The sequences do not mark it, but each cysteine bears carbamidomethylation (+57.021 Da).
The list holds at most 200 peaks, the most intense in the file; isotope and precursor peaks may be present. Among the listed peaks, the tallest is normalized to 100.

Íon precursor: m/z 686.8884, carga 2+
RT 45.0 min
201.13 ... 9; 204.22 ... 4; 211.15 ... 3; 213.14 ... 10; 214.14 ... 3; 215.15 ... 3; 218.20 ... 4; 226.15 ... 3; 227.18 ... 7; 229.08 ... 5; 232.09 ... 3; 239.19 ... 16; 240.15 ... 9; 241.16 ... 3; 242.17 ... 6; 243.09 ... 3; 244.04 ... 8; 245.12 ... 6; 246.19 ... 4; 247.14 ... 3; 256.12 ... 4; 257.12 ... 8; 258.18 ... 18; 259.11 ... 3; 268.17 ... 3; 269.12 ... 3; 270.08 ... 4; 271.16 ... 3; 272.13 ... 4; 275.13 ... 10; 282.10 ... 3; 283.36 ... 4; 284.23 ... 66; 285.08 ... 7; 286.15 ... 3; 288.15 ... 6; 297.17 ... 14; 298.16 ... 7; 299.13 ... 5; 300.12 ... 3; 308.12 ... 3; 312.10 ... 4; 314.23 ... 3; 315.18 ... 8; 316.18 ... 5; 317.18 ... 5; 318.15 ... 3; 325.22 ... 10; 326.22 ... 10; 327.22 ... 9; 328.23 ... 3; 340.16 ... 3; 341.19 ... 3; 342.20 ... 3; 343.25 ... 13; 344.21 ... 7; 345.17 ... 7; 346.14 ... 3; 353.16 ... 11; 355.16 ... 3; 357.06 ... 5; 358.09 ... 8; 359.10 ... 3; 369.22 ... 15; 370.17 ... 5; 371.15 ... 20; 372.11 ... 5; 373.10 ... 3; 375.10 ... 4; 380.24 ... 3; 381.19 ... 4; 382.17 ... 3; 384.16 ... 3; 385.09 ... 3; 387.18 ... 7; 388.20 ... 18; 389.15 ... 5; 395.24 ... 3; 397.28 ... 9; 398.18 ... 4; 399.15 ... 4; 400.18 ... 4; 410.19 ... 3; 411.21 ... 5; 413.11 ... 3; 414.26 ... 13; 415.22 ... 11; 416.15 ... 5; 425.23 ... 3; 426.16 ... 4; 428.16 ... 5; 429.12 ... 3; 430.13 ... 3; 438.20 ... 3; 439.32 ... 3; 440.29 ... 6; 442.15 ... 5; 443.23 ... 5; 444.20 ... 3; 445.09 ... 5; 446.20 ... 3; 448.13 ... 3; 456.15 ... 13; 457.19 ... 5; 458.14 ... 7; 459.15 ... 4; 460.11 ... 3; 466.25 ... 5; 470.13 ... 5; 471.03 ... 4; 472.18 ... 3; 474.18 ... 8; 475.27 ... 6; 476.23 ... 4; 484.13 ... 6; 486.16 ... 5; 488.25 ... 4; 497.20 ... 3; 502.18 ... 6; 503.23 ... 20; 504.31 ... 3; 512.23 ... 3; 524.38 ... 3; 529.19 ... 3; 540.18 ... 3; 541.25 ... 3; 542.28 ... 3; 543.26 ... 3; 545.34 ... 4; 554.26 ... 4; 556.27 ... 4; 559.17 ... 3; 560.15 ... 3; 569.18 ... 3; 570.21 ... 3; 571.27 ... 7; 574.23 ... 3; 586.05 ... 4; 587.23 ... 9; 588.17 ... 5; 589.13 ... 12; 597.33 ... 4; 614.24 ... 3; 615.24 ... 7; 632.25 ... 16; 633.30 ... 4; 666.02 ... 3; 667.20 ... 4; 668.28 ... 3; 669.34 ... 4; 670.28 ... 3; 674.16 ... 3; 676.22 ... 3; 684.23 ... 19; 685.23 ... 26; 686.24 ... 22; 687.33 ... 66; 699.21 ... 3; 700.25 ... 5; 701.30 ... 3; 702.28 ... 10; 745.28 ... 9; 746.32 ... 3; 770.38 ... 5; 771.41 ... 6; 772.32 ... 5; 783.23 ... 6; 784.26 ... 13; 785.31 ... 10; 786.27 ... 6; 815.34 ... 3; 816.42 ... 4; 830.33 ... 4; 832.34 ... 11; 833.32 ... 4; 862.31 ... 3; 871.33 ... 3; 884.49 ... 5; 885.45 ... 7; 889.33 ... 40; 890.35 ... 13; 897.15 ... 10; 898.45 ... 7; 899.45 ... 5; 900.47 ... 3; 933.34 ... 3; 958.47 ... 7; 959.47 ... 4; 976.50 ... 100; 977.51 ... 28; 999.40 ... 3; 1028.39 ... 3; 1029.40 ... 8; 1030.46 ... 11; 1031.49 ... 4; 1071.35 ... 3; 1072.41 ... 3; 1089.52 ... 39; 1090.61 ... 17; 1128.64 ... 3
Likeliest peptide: LGIISGSIEDLQK (firm, 99%)
PTMs: none
Molecular formula: C60H105N15O21
Calculated mass: 1371.7609 Da
From protein: Polyketide synthase PksN (pksN, O31782)
Position in protein: 3082-3094
Protein's organism: Bacillus subtilis
Residues whose order the peaks leave open: L1-I3, Q12-K13
Fragment matches:
- 275.13: y2
- 388.20: y3
- 503.23: y4
- 632.25: y5
- 745.28: y6
- 832.34: y7
- 889.33: y8
- 976.50: y9
- 1089.52: y10
- 284.23: b3
- 397.28: b4
- 258.18: y2-NH3
- 371.15: y3-NH3
- 958.47: y9-H2O
- 466.25: b5-H2O
- 256.12: a3
- 369.22: a4
- 372.11: y3-NH3 isotope
- 389.15: y3 isotope
- 504.31: y4 isotope
- 633.30: y5 isotope
- 746.32: y6 isotope
- 833.32: y7 isotope
- 890.35: y8 isotope
- 977.51: y9 isotope
- 1090.61: y10 isotope

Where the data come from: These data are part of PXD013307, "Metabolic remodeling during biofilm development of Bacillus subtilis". Sample organism: Bacillus subtilis subsp. subtilis NCIB 3610 = ATCC 6051 = DSM 10. enzyme=trypsin. The fragments were produced by HCD. MS2 resolution: low (0.5 m/z tolerance).